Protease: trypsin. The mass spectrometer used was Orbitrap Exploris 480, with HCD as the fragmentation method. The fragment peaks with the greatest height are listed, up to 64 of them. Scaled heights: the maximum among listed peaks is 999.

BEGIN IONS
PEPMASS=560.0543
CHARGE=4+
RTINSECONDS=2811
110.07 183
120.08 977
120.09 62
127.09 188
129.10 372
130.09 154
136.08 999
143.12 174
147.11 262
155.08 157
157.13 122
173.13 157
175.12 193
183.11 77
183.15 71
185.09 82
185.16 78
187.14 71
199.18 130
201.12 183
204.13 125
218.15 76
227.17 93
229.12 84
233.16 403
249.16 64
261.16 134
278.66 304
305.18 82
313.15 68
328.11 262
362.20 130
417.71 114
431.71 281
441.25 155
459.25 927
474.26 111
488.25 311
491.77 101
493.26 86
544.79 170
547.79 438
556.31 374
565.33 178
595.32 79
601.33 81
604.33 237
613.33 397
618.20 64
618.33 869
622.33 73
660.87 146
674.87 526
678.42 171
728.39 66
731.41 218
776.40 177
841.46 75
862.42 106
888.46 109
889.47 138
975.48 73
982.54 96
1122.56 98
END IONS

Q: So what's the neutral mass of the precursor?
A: The value is 2236.188 Da, the product of (m/z − 1.00728) and 4.

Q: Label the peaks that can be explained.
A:
| m/z | ion |
|---|---|
| 147.11 | y1 +K |
| 204.13 | y2 +G |
| 305.18 | y3 +T |
| 362.20 | y4 +G |
| 459.25 | y5 +P |
| 556.31 | y6 +P |
| 278.66 | y6(2+) |
| 613.33 | y7 +G |
| 776.40 | y8 +Y |
| 889.47 | y9 +L |
| 261.16 | b2 +FI |
| 888.46 | b7 |
| 493.26 | b8(2+) +P |
| 1122.56 | b9 +H |
| 618.33 | b10(2+) +L |
| 674.87 | b11(2+) +L |
| 731.41 | b12(2+) +L |
| 841.46 | b14(2+) +YG |
| 129.10 | y1-18 |
| 130.09 | y1-17 |
| 441.25 | y5-18 |
| 595.32 | y7-18 |
| 233.16 | a2 |
| 127.09 | int GP-28 |
| 155.08 | int GP |
| 199.18 | int LL-28 |
| 227.17 | int LL |
| 313.15 | int PGTG |
| 110.07 | imm(H) |
| 120.08 | imm(F) |
| 136.08 | imm(Y) |

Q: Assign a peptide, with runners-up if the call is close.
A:
  FINEDRLPHLLLYGPPGTGK, firm, 99%